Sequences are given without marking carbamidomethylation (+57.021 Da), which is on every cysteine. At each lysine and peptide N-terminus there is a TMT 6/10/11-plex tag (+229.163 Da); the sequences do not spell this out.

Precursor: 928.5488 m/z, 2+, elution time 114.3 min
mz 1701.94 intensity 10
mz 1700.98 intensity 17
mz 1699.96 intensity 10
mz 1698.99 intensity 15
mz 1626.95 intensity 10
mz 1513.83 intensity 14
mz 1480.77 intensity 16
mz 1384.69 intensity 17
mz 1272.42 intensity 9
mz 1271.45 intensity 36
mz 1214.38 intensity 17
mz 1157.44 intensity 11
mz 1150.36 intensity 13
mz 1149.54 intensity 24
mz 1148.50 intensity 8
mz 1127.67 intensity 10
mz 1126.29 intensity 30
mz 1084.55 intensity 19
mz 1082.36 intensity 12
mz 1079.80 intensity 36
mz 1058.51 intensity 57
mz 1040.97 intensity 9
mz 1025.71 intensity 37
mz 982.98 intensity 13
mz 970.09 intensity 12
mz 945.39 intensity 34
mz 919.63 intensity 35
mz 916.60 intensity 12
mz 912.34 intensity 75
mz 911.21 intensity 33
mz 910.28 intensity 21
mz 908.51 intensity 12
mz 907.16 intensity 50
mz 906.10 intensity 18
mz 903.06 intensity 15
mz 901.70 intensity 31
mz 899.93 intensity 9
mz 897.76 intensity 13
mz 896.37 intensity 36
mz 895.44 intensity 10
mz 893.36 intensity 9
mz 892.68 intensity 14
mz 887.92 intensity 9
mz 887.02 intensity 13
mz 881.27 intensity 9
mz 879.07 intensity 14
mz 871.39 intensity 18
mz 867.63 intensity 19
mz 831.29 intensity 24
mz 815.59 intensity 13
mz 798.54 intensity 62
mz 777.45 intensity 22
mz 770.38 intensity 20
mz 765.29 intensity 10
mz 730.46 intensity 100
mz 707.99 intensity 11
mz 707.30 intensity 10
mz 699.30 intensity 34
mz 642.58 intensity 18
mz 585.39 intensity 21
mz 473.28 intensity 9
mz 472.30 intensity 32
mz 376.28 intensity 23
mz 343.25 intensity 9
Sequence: LELGGVINTPQEK, 99%
Precursor mass error: +0.5 ppm; Bond coverage: 10 of 12; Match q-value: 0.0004; Protein match: BBSome complex member BBS7 (BBS7, Q8IWZ6); Position in protein: 69-81; Organism: Homo sapiens; Neutral mass: 1855.083 Da; Order taken from the database: P10-E12
Peak annotations: 730.46 -> y(4), 798.54 -> b(6), 1058.51 -> y(7), 1025.71 -> b(8), 1271.45 -> y(10), 919.63 -> prec-H2O^2, 945.39 -> y(6), 699.30 -> b(5), 472.30 -> b(2), 831.29 -> y(5), 376.28 -> y(1), 585.39 -> b(3), 1384.69 -> y(11), 1214.38 -> y(9), 1480.77 -> b(12), 1513.83 -> y(12), 1157.44 -> y(8), 893.36 -> b(7)-H2O, 1272.42 -> y(10) isotope, 343.25 -> b(1), 473.28 -> b(2) isotope

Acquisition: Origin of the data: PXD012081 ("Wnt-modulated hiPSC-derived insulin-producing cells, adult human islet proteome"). The sample comes from Homo sapiens. The sample: run type: fraction series; material: hiPSC-derived pancreatic endocrine cells and adult pancreatic islets (mixed in TMT pool); extract: basic pH reversed-phase peptide fraction. Digestion: trypsin. Acquired on Orbitrap Fusion with CID. Fragment m/z values are accurate only to about 0.5.